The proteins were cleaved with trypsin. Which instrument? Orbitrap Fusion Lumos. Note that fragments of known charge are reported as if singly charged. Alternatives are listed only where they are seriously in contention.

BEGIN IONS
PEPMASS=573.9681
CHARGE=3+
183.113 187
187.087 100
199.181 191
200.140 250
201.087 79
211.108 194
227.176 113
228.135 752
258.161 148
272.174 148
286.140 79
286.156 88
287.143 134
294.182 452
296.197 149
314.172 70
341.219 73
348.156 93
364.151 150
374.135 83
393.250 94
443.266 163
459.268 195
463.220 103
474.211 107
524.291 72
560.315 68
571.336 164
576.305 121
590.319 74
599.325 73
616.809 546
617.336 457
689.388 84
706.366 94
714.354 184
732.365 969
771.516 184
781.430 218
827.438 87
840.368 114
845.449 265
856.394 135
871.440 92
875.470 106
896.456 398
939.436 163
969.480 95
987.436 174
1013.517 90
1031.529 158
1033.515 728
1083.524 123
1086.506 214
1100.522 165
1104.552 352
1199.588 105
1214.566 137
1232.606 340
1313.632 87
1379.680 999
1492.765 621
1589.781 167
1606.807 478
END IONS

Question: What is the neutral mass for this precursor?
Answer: Result 1718.882 Da; calc: (m/z − 1.00728) × 3.

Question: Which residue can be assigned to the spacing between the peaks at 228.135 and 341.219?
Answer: The spacing comes out at 113.084. That corresponds to leucine or isoleucine (L/I), residue mass 113.084.

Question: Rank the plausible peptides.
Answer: {"INLFGAAHDSGIMVFK": "very strong"}

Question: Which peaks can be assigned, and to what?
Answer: 294.182 (y2 +FK), 393.250 (y3 +V), 524.291 (y4 +M), 781.430 (y7 +SGI), 896.456 (y8 +D), 1033.515 (y9 +H), 1104.552 (y10 +A), 1232.606 (y12 +GA), 616.809 (y12^2+), 1379.680 (y13 +F), 1492.765 (y14 +L), 1606.807 (y15 +N), 228.135 (b2 +IN), 341.219 (b3 +L), 1083.524 (b11), 1589.781 (y15-NH3), 211.108 (b2-NH3), 599.325 (b6-NH3), 200.140 (a2)

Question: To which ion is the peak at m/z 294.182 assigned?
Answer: m/z 294.182 is y2: the last 2 residues (FK), charge 1+.

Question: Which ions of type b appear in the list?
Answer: b2, b3 and b11.

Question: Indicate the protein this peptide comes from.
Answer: Coatomer subunit alpha (COP1, P53622), residues 307 to 322.

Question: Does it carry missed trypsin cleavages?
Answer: Count: 0.